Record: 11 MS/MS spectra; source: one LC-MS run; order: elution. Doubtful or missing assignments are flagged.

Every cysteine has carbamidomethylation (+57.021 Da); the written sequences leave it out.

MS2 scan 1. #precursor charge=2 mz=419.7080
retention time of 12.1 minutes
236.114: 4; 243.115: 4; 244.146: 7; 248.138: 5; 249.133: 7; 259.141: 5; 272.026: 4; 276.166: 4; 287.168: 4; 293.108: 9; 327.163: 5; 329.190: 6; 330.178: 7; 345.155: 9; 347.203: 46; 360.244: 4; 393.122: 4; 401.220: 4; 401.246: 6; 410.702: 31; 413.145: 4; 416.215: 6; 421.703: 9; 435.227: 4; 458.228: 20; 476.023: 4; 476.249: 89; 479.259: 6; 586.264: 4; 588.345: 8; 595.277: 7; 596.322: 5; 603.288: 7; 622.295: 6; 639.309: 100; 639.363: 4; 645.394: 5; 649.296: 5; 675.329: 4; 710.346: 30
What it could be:
#1 QAYEATR: 0.99
PTMs: none; Matched intensity: 69%; Cleavages seen: 5 of 6
Interpreted peaks: [(276.166, "y2"), (347.203, "y3"), (476.249, "y4"), (639.309, "y5"), (710.346, "y6"), (259.141, "y2-NH3"), (329.190, "y3-H2O"), (330.178, "y3-NH3"), (458.228, "y4-H2O"), (345.155, "b3-H2O"), (410.702, "precursor-H2O++")]

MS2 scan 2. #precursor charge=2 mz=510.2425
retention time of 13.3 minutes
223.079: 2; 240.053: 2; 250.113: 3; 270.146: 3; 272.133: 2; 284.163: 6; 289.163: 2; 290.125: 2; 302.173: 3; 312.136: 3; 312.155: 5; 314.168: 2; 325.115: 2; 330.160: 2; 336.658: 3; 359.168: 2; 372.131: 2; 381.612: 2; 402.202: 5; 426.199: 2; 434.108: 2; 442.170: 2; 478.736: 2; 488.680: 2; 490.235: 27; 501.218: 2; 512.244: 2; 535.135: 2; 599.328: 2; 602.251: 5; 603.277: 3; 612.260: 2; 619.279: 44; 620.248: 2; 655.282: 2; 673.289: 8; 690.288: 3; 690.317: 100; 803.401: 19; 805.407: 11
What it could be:
#1 DTIAENSGGR: 0.99
PTMs: none; Matched intensity: 77%; Cleavages seen: 5 of 9
Interpreted peaks: [(289.163, "y3"), (490.235, "y5"), (619.279, "y6"), (690.317, "y7"), (803.401, "y8"), (402.202, "y8++"), (330.160, "b3"), (272.133, "y3-NH3"), (359.168, "y4-NH3"), (602.251, "y6-NH3"), (673.289, "y7-NH3"), (336.658, "y7-H2O++"), (312.155, "b3-H2O"), (512.244, "b5-H2O"), (302.173, "a3")]

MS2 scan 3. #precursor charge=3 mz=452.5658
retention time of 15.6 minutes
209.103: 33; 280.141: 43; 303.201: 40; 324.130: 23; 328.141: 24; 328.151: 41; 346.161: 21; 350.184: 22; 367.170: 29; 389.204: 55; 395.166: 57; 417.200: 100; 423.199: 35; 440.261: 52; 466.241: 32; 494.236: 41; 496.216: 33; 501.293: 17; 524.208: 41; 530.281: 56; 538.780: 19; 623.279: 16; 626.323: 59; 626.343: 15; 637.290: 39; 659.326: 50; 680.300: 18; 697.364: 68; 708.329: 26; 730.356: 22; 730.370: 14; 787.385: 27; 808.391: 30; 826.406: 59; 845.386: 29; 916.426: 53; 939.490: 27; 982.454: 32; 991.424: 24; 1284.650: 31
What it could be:
#1 AHAHLEAGEHVGK: 0.99
PTMs: none; Matched intensity: 66%; Cleavages seen: 10 of 12
Interpreted peaks: [(303.201, "y3"), (440.261, "y4"), (626.323, "y6"), (697.364, "y7"), (826.406, "y8"), (939.490, "y9"), (538.780, "y10++"), (1284.650, "y12"), (209.103, "b2"), (280.141, "b3"), (417.200, "b4"), (530.281, "b5"), (659.326, "b6"), (730.356, "b7"), (787.385, "b8"), (916.426, "b9"), (808.391, "y8-H2O"), (389.204, "a4"), (324.130, "GEH internal"), (346.161, "HAH internal"), (395.166, "AGEH internal"), (423.199, "GEHV internal")]

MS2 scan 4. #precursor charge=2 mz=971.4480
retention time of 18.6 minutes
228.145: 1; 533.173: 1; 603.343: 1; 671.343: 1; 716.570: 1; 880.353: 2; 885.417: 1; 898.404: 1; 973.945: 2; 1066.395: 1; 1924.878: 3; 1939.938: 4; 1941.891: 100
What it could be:
#1 ARDGAVYACQSCGAVQTK: 0.60
Interpreted peaks: [(603.343, "y6"), (228.145, "b2"), (898.404, "b17++"), (1941.891, "precursor")]

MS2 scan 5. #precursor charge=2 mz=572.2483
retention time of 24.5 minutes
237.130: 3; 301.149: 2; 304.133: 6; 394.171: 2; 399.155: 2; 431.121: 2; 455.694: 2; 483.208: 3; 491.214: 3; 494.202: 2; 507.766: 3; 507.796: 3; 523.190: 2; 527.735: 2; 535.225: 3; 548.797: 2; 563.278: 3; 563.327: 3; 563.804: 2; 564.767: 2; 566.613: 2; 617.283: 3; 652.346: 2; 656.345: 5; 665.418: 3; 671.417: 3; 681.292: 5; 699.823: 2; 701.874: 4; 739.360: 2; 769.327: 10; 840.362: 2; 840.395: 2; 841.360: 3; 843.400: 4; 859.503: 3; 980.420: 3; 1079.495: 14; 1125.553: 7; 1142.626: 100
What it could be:
#1 VGM[+15.9949]ASFDMNR: 0.90
PTMs: oxidation on M3; Matched intensity: 11%; Cleavages seen: 4 of 9
Interpreted peaks: [(535.225, "y4"), (769.327, "y6"), (840.362, "y7"), (494.202, "y8++"), (304.133, "b3"), (980.420, "y9-CH4SO")]

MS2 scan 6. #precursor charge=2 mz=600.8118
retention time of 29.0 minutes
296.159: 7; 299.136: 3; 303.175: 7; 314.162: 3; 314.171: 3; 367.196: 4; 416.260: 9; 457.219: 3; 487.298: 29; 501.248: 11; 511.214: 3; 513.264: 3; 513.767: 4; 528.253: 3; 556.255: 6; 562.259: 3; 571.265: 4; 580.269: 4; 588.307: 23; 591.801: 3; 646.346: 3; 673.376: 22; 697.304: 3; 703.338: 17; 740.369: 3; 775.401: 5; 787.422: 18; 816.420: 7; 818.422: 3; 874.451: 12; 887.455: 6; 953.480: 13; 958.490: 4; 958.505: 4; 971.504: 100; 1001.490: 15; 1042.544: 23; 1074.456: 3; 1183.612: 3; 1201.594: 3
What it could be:
#1 GTAPSNWAIAGR: 0.99
PTMs: none; Matched intensity: 58%; Cleavages seen: 8 of 11
Interpreted peaks: [(303.175, "y3"), (416.260, "y4"), (487.298, "y5"), (673.376, "y6"), (787.422, "y7"), (874.451, "y8"), (971.504, "y9"), (1042.544, "y10"), (513.264, "y10-NH3++"), (511.214, "b6-NH3"), (591.801, "precursor-H2O++"), (299.136, "PSN internal")]

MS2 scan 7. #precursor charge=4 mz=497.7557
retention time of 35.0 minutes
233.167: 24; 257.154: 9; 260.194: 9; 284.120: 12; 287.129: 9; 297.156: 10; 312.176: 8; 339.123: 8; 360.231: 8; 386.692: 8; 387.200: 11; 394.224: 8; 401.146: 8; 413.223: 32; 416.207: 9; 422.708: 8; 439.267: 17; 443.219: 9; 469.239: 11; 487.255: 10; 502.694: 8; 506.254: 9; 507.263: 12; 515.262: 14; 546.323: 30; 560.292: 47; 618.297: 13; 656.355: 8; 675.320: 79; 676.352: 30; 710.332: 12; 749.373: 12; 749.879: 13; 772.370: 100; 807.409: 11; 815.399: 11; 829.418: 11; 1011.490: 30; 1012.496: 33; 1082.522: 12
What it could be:
#1 FLVMTADKAPAAPDFTHR: 0.99
PTMs: none; Matched intensity: 57%; Cleavages seen: 9 of 17
Interpreted peaks: [(312.176, "y2"), (413.223, "y3"), (560.292, "y4"), (675.320, "y5"), (772.370, "y6"), (386.692, "y6++"), (1011.490, "y9"), (506.254, "y9++"), (1082.522, "y10"), (749.373, "y14++"), (360.231, "b3"), (233.167, "a2"), (749.879, "y14++ M+1"), (1012.496, "y9 M+1")]

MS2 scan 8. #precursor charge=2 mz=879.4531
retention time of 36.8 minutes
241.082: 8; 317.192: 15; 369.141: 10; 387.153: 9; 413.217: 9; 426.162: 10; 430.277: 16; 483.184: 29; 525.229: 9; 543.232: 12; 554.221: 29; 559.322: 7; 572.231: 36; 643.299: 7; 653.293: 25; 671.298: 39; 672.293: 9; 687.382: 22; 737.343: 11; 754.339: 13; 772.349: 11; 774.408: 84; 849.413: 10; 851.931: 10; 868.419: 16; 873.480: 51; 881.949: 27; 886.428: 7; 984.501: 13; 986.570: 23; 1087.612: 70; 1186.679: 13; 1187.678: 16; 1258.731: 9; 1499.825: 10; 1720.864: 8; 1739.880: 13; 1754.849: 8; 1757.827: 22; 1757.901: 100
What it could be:
#1 EEQGGAVTLVSQEIAAR: 0.99
PTMs: none; Matched intensity: 80%; Cleavages seen: 11 of 16
Interpreted peaks: [(317.192, "y3"), (430.277, "y4"), (559.322, "y5"), (687.382, "y6"), (774.408, "y7"), (873.480, "y8"), (986.570, "y9"), (1087.612, "y10"), (1186.679, "y11"), (1499.825, "y15"), (387.153, "b3"), (572.231, "b6"), (671.298, "b7"), (772.349, "b8"), (984.501, "b10"), (241.082, "b2-H2O"), (369.141, "b3-H2O"), (426.162, "b4-H2O"), (483.184, "b5-H2O"), (554.221, "b6-H2O"), (653.293, "b7-H2O"), (754.339, "b8-H2O"), (868.419, "b9-NH3"), (1757.901, "precursor"), (1187.678, "y11 M+1")]

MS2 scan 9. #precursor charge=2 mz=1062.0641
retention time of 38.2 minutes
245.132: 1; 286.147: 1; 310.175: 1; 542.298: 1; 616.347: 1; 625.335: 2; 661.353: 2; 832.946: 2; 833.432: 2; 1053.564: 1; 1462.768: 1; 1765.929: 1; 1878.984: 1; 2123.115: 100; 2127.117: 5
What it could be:
#1 MLITTTPFIEGRPVQEYK: 0.90
PTMs: none; Matched intensity: 91%; Cleavages seen: 5 of 17
Interpreted peaks: [(310.175, "y2"), (1462.768, "y12"), (832.946, "y14++"), (1765.929, "y15"), (1878.984, "y16"), (245.132, "b2"), (661.353, "b6"), (542.298, "b5-H2O"), (1053.564, "precursor-NH3++"), (2123.115, "precursor")]

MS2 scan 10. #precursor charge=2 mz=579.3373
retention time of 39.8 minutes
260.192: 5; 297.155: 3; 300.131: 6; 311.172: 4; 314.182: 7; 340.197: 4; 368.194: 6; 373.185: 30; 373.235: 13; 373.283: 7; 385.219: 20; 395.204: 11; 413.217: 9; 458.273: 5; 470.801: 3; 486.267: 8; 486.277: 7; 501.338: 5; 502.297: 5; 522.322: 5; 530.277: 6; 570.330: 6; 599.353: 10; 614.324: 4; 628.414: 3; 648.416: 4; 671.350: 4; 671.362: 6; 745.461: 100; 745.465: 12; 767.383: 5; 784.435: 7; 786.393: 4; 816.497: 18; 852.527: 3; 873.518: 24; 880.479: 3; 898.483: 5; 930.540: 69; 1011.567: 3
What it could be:
#1 GGLGGAPFQILK: 0.99
PTMs: none; Matched intensity: 76%; Cleavages seen: 10 of 11
Interpreted peaks: [(260.192, "y2"), (373.283, "y3"), (501.338, "y4"), (648.416, "y5"), (745.461, "y6"), (373.235, "y6++"), (816.497, "y7"), (873.518, "y8"), (930.540, "y9"), (522.322, "y10++"), (413.217, "b6"), (898.483, "b10"), (1011.567, "b11"), (395.204, "b6-H2O"), (767.383, "b9-H2O"), (880.479, "b10-H2O"), (385.219, "a6"), (570.330, "precursor-H2O++"), (373.185, "PFQ internal"), (599.353, "PFQIL internal")]

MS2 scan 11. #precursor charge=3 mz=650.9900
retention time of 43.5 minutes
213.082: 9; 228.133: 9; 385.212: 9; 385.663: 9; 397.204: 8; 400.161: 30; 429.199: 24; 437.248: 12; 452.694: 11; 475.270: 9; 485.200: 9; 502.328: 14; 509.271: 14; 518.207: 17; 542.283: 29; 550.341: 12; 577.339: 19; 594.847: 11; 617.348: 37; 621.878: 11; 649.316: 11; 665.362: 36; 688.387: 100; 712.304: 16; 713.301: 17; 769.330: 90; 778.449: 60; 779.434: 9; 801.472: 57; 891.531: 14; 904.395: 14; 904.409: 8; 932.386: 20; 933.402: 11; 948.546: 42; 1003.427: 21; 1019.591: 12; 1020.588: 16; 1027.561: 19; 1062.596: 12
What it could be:
#1 FHDPSGAGYAFLADEILK: 0.99
PTMs: none; Matched intensity: 54%; Cleavages seen: 9 of 17
Interpreted peaks: [(502.328, "y4"), (617.348, "y5"), (688.387, "y6"), (801.472, "y7"), (948.546, "y8"), (1019.591, "y9"), (400.161, "b3"), (712.304, "b7"), (769.330, "b8"), (932.386, "b9"), (1003.427, "b10"), (904.395, "a9"), (429.199, "LADE internal")]

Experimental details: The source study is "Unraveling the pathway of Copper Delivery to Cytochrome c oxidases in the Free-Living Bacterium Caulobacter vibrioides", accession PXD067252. The biological source of the sample is Caulobacter vibrioides NA1000. The sample: strain: NA1000; material: whole cells. Enzymatic digestion was performed using trypsin. Analysis was carried out on timsTOF Pro.